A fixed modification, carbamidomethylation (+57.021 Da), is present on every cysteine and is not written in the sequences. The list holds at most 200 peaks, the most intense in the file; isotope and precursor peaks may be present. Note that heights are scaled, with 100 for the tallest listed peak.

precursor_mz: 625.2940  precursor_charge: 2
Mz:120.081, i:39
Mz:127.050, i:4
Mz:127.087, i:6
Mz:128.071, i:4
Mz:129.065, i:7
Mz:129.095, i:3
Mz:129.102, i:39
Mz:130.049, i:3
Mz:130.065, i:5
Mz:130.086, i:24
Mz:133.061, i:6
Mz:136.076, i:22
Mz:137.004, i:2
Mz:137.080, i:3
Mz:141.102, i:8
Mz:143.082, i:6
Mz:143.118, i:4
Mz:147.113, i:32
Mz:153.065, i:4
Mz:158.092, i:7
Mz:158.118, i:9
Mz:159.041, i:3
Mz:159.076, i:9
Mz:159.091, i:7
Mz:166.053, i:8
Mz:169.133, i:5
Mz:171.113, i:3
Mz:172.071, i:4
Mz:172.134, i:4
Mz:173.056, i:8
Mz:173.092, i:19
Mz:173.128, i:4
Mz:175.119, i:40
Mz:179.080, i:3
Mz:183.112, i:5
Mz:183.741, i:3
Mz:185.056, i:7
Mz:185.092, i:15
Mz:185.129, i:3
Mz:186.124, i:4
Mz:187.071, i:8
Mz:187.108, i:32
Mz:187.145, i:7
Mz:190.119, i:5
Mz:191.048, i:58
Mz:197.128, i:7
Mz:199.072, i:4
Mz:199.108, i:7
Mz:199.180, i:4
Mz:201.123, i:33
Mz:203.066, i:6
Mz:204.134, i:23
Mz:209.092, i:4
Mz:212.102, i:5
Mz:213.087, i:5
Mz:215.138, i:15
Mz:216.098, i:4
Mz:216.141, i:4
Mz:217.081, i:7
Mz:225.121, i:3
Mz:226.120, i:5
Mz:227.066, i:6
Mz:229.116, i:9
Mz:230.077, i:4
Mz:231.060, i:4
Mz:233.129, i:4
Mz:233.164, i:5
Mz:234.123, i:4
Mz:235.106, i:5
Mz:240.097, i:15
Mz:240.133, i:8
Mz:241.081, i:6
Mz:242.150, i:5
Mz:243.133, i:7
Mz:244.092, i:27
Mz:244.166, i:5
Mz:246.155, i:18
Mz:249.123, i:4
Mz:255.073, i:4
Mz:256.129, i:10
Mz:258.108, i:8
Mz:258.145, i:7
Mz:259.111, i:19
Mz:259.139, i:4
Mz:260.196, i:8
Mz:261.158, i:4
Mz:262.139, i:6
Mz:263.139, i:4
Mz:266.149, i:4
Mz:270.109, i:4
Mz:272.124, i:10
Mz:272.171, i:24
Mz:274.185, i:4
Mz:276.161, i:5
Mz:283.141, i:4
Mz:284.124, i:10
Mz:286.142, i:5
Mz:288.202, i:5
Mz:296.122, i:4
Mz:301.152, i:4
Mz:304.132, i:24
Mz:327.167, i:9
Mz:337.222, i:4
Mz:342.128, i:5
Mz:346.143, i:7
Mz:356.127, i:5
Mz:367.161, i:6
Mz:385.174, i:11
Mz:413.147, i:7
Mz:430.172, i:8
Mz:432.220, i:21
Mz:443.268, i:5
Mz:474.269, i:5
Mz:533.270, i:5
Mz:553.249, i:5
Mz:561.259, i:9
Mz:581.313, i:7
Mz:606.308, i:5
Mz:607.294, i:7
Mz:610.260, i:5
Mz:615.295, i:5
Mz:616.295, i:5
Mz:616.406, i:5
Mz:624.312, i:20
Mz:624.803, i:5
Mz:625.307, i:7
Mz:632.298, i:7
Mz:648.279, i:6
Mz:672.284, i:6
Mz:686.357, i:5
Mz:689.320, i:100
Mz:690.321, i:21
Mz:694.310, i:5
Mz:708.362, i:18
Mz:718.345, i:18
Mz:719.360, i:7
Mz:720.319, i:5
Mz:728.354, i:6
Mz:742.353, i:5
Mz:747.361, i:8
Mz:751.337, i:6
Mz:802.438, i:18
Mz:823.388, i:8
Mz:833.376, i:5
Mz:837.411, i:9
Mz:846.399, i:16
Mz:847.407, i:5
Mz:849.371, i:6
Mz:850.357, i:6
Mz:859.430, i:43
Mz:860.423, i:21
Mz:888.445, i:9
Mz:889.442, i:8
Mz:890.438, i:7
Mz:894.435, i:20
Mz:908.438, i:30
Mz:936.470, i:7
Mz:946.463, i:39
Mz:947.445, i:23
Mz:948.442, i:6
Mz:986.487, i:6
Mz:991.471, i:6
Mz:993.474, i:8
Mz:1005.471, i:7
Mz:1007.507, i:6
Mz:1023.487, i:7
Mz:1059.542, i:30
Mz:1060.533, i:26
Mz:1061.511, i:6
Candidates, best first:
* (carb)-M(ox)LSGIGAEGEAR	99%
Theoretical neutral mass: 1248.5769 Da
Bonds covered: 8 of 11
Protein: Chromatin assembly factor 1 subunit B (CHAF1B, Q13112)
Residues: 212-223
Protein's organism: Homo sapiens
Precursor neutral mass: 1248.573 Da
Peaks accounted for:
y1-NH3 158.092
y1 175.119
b1 191.048
GAE-H2O internal 240.097
b2-CH4SO 240.133
IGA internal 242.150
y2 246.155
GAE internal 258.108
LSG internal 258.145
b2 304.132
b3-CH4SO 327.167
b4-H2O 430.172
y4 432.220
y5 561.259
y6 632.298
b7 689.320
b7 M+1 690.321
y9 859.430
y10 946.463
y11 1059.542

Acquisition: Sample: Homo sapiens. The sample: run type: fraction series; strain: HEK293; material: cells; dose: 250 µg peptide; fraction: 01. Digestion enzyme: trypsin. Fragmentation: HCD.